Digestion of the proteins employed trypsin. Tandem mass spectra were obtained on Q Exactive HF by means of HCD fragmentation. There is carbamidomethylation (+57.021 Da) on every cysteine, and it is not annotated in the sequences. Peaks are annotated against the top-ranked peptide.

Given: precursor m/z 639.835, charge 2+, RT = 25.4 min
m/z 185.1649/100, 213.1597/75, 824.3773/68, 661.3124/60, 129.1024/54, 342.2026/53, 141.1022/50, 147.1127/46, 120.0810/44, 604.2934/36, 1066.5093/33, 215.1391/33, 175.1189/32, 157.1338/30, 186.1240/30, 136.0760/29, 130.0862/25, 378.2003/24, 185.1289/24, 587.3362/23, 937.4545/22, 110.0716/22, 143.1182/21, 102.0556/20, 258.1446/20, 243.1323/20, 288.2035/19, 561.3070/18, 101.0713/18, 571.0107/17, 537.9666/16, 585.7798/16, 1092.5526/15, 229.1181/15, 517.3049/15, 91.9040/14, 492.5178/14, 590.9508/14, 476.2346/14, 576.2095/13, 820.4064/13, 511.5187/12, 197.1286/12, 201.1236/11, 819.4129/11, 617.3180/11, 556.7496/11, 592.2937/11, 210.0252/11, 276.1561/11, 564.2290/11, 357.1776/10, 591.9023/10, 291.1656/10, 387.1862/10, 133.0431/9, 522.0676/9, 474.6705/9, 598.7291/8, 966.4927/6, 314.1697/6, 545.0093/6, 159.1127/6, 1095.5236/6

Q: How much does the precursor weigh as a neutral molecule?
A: 1277.655 Da; that is (m/z − 1.00728) times 2.

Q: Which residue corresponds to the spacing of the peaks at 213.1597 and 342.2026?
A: The residue matching the gap of 129.0429 is glutamate (E), residue mass 129.0426.

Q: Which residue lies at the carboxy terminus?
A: The residue is lysine (K).

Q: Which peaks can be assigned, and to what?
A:
102.0556 imm E
129.1024 y1-H2O
130.0862 y1-NH3
136.0760 imm Y
147.1127 y1
185.1649 a2
186.1240 y2-H2O
201.1236 int(VE-CO)
213.1597 b2
215.1391 int(EI-CO)
229.1181 int(VE)
243.1323 int(EI)
291.1656 y3
342.2026 b3
378.2003 y4
604.2934 y6
661.3124 y7
824.3773 y8
937.4545 y9
1066.5093 y10

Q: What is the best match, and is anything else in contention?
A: IVEIYGPESSGK, 0.99

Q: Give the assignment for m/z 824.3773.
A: The ion y8 accounts for m/z 824.3773: the last 8 residues (YGPESSGK), charge 1+.

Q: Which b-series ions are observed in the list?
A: b2 and b3.